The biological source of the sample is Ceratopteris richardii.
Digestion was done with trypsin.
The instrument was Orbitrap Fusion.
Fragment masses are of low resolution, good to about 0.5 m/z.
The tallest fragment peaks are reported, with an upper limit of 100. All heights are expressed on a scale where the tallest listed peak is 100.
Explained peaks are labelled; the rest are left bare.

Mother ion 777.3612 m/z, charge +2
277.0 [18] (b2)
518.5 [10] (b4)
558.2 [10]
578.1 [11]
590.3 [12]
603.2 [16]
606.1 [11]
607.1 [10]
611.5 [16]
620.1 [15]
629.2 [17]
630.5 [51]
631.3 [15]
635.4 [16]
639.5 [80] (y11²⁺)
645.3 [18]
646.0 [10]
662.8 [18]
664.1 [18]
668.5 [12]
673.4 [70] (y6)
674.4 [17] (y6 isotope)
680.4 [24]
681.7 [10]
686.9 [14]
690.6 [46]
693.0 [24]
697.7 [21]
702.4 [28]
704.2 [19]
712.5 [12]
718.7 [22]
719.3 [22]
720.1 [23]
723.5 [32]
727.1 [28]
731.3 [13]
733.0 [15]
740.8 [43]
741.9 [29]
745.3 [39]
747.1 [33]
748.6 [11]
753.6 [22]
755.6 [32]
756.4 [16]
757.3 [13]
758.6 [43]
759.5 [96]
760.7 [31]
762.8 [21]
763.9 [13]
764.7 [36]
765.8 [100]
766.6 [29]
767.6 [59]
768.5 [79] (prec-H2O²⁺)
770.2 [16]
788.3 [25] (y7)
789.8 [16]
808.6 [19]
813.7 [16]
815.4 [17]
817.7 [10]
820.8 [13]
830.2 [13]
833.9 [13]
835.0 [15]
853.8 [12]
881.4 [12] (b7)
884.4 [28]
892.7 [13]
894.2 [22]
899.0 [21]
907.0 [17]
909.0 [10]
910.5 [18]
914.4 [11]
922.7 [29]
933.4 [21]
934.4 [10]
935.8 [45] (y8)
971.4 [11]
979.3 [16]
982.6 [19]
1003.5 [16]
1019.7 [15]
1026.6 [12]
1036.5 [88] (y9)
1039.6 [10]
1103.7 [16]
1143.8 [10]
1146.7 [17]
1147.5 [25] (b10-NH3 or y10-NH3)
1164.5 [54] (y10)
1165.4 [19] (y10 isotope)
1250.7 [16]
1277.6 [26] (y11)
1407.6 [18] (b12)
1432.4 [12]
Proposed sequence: LYIQTM[Oxidation]DPADENK (99%)
Modified residues: oxidation on M6
Backbone bonds with an ion: 7 of 12
Protein match: Catalase (KP509_22G053600, A0A8T2S690)
Location: 269-281
Neutral mass: 1552.708 Da
Stretches of unproven order: L1-Y2, P8-N12